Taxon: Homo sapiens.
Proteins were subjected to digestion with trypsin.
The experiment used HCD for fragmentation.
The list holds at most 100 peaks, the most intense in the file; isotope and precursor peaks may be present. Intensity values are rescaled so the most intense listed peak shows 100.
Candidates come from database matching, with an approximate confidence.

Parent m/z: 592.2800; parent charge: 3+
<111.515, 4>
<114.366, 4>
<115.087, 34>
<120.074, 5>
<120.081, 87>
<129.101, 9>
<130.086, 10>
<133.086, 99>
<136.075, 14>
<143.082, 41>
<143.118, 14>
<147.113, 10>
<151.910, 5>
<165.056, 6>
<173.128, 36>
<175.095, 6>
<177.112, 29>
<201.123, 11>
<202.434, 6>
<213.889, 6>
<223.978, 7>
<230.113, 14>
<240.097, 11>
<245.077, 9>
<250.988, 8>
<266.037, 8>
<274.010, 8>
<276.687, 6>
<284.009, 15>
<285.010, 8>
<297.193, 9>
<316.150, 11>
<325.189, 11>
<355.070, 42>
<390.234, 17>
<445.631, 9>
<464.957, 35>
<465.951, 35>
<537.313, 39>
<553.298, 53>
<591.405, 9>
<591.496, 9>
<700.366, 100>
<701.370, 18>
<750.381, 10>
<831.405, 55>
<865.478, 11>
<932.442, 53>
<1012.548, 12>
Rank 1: AASLDEQQTMFYGSVK
Match confidence: confident
Mods: none
Error: -3.5 ppm
Bonds covered: 7 of 15
Source protein: Vasoactive intestinal polypeptide receptor 1 (VIPR1, P32241)
Protein positions: 128-143
Taxon: Homo sapiens
Ion assignments: 147.113 y1, 390.234 y4, 553.298 y5, 700.366 y6, 831.405 y7, 143.082 b2, 230.113 b3, 129.101 y1-H2O, 130.086 y1-NH3, 325.189 b4-H2O, 115.087 a2, 173.128 internal-SL-CO, 201.123 internal-SL, 245.077 internal-DE, 316.150 internal-SLD, 120.081 imm. F, 136.075 imm. Y, 701.370 y6 isotope